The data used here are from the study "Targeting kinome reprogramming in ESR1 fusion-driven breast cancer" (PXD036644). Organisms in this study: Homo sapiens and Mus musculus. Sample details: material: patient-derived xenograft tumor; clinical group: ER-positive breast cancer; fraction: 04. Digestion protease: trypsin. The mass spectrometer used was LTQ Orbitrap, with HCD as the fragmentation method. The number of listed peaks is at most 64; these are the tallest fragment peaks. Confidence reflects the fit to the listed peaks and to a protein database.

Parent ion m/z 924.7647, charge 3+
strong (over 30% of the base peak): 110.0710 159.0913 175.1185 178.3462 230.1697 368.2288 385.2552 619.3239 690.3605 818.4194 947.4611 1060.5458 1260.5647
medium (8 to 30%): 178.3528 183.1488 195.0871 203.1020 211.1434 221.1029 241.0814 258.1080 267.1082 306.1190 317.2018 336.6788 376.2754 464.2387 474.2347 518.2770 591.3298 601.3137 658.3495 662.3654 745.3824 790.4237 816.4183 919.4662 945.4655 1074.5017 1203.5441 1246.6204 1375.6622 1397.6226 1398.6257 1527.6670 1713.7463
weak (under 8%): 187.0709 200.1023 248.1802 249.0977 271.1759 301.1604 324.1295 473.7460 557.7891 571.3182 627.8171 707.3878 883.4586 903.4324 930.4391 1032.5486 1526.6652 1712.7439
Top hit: [TMT6plex]-SSNTAQEIWEHGEEEASSGEPLR
Estimated confidence: very strong
Mods: a TMT 6/10/11-plex tag on the N-terminus
Formula: C113[13C]4H179N32[15N]O45
Theoretical neutral mass: 2771.2837 Da
Intensity explained: 85%
Cleavages seen: 19 of 22
Organism: Mus musculus
Neutral mass: 2771.272 Da
Order not fixed by the main ion series: S2-N3, G19-E20, P21-L22
Explained peaks: 947.4611 [b7], 690.3605 [b5], 1260.5647 [y12], 110.0710 [immonium H], 818.4194 [b6], 159.0913 [immonium W], 230.1697 [whole tag], 619.3239 [b4], 385.2552 [y3], 175.1185 [y1], 1060.5458 [b8], 368.2288 [y3-NH3], 816.4183 [y8], 1398.6257 [y13 isotope], 919.4662 [a7], 945.4655 [y9], 1397.6226 [y13], 518.2770 [b3], 1074.5017 [y10], 591.3298 [a4], 258.1080 [internal-QE], 195.0871 [internal-HG], 662.3654 [a5], 1203.5441 [y11], 1713.7463 [y15 isotope], 745.3824 [y7], 790.4237 [a6], 183.1488 [internal-PL-CO], 1527.6670 [y14 isotope], 267.1082 [internal-EH], 211.1434 [internal-PL], 306.1190 [internal-EHG-H2O], 1246.6204 [b9], 658.3495 [y6], 601.3137 [b4-H2O], 317.2018 [b1], 1375.6622 [b10], 1712.7439 [y15], 249.0977 [internal-EH-H2O], 1032.5486 [a8], 324.1295 [internal-EHG], 271.1759 [y2-NH3], 1526.6652 [y14], 930.4391 [b7-NH3], 187.0709 [internal-GE], 571.3182 [y5], 200.1023 [internal-AQ]